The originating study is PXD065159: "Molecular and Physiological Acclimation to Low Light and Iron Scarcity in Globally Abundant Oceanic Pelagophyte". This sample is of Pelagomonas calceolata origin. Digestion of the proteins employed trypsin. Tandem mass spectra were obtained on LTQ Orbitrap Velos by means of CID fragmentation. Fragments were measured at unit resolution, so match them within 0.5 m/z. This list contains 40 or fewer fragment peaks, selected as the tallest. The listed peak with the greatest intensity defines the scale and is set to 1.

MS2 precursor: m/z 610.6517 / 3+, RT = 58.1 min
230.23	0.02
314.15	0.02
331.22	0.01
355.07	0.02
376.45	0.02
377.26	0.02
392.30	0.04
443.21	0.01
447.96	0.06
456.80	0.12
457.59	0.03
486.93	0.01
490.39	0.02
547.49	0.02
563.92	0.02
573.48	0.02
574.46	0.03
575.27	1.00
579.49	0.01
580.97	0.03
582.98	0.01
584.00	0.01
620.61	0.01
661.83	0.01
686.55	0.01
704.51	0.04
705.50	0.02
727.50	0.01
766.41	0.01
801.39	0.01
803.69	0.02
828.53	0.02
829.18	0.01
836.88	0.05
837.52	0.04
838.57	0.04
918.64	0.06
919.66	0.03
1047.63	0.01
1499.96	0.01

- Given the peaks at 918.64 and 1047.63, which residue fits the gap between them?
  Difference 128.99, in line with glutamate (E) (residue mass 129.04).

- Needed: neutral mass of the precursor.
  Take the m/z, subtract 1.00728, multiply what remains by 3, and you get 1828.933 Da.

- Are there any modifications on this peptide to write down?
  Yes, it carries a TMT 6/10/11-plex tag on the N-terminus and carbamidomethylation on C8.

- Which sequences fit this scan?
  [TMT6plex]-FITLVDEC[Carbamidomethyl]YERR (prob. 99%)

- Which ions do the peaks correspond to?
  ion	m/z
b1	377.26
y5++	392.30
y6++	456.80
b2	490.39
b3-NH3	574.46
b4	704.51
b4 isotope	705.50
b11++	828.53
b6	918.64
b6 isotope	919.66
b7	1047.63

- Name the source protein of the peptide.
  AAA+ ATPase domain-containing protein (PECAL_4P05640, A0A8J2WZ47), residues 414 to 425.

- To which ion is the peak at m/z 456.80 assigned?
  The peak at m/z 456.80 belongs to y6++, i.e. the last 6 residues (ECYERR), charge 2+.